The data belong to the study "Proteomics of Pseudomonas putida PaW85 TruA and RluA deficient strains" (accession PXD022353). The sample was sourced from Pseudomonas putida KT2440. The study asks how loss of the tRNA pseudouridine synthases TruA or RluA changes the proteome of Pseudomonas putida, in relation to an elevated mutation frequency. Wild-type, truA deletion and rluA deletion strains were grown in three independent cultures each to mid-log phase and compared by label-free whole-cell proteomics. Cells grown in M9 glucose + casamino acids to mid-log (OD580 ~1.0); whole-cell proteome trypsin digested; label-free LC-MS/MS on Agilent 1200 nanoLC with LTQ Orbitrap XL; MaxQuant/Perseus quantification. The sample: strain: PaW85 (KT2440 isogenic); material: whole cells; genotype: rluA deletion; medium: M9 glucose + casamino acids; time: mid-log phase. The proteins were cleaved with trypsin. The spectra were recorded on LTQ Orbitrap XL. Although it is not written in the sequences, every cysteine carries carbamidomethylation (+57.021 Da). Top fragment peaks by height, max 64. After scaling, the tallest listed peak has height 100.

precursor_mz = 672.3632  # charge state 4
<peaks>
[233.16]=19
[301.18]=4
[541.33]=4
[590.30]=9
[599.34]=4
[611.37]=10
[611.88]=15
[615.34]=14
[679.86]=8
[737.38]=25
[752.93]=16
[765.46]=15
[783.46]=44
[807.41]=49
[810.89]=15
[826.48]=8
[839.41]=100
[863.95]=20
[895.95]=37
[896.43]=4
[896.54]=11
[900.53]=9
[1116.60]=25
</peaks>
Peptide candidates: {"ELKDIIAILGM[+15.9949]DELSEADKQLVAR": "90%"}
Molecular formula: C116H200N30O40S
Mass error: -0.8 ppm
Matched intensity: 81%
Backbone bonds with an ion: 10 of 23
Protein match: ATP synthase subunit beta (atpD, Q88BX4)
Location: 368-391
Order not fixed by the main ion series: E1-I5, I6-A7, S15-E16, A17-R24
Annotation:
900.53	y8
1116.60	y10
615.34	y11²⁺
679.86	y12²⁺
737.38	y13²⁺
810.89	y14²⁺
839.41	y15²⁺
895.95	y16²⁺
599.34	b5
783.46	b7
896.54	b8
807.41	y15-CH4SO²⁺
863.95	y16-CH4SO²⁺
765.46	b7-H2O